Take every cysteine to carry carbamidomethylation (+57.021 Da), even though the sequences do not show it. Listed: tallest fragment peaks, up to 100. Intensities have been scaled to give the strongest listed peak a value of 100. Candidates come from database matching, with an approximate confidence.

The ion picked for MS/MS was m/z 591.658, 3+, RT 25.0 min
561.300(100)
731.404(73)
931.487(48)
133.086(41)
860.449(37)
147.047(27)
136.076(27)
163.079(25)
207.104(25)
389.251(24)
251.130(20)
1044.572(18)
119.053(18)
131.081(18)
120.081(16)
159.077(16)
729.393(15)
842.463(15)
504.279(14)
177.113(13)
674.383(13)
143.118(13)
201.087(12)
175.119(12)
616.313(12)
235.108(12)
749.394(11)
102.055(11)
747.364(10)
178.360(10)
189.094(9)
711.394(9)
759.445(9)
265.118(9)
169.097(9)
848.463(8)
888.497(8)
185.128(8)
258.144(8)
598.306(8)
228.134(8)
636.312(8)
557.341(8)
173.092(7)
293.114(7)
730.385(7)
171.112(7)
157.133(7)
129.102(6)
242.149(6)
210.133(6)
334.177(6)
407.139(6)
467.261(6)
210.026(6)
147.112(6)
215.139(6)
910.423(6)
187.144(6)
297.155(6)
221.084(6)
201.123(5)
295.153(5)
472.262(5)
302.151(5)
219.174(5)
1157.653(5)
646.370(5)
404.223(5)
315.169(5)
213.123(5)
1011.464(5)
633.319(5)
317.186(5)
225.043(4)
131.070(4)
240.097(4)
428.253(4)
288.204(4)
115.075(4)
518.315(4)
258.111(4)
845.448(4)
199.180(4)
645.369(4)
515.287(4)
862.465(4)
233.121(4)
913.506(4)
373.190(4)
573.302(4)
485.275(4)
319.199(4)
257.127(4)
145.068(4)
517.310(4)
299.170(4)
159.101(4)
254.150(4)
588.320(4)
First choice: SAVGLGMLLAEGIGDTLR
Certainty: high, 99%
PTMs: none
Chemical formula: C76H133N21O25S
Theoretical neutral mass: 1771.9502 Da
Bond coverage: 16 of 17
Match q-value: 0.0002
Protein match: 4-hydroxy-3-methylbut-2-en-1-yl diphosphate synthase (flavodoxin) (ispG, Q9KTX1)
Organism: Vibrio cholerae
Annotated peaks: immonium E at 102.055, a2 at 131.081, internal AV-CO at 143.118, internal LA-CO at 157.133, b2 at 159.077, internal AV at 171.112, internal AE-CO at 173.092, y1 at 175.119, internal LA at 185.128, internal TL-CO at 187.144, internal AE at 201.087, internal TL at 215.139, internal AVG at 228.134, internal AEG-H2O at 240.097, internal AEG at 258.111, b3 at 258.144, y2 at 288.204, b4-H2O at 297.155, internal LGM at 302.151, b4 at 315.169, y3 at 389.251, b5 at 428.253, b6-H2O at 467.261, b6 at 485.275, y4 at 504.279, y5 at 561.300, a7 at 588.320, b7-H2O at 598.306, b7 at 616.313, y6 at 674.383, b8-H2O at 711.394, b8 at 729.393, y7 at 731.404, y8 at 860.449, y9 at 931.487, y10 at 1044.572, y11 at 1157.653

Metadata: Species sampled: Vibrio cholerae O1 biovar El Tor str. N16961. Enzyme used for proteolysis: trypsin. Measured on Orbitrap Fusion Lumos.